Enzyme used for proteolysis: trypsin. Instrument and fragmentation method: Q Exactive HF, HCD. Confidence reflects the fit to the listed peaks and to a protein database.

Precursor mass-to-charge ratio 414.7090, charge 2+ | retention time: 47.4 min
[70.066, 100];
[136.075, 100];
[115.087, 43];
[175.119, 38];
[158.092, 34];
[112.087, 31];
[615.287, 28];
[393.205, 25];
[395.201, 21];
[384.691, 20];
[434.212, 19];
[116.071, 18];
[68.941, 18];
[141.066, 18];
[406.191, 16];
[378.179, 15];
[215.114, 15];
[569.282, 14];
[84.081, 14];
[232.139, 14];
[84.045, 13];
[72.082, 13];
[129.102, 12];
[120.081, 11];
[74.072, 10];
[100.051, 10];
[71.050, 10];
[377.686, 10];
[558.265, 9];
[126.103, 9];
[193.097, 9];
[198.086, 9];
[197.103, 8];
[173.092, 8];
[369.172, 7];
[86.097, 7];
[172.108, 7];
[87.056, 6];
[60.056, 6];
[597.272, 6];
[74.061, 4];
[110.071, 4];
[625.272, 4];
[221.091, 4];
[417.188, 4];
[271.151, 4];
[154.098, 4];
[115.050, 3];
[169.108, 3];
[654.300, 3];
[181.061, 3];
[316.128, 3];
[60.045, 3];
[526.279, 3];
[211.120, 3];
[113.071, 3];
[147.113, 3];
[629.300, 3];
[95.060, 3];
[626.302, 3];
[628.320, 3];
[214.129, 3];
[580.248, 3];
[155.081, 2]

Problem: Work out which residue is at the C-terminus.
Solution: R, arginine.

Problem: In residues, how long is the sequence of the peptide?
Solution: 7 residues.

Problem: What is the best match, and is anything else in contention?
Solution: GGRYYGR
Certainty: 98%
Competing matches: none

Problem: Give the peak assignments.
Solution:
mz,ion
175.119,y1
232.139,y2
395.201,y3
558.265,y4
115.050,b2
271.151,b3
434.212,b4
597.272,b5
654.300,b6
158.092,y1-NH3
214.129,y2-H2O
215.114,y2-NH3
378.179,y3-NH3
377.686,y6-NH3²⁺
417.188,b4-NH3
580.248,b5-NH3
87.056,a2
569.282,a5
626.302,a6
406.191,precursor-NH3²⁺
112.087,imm(R-NH3)
136.075,imm(Y)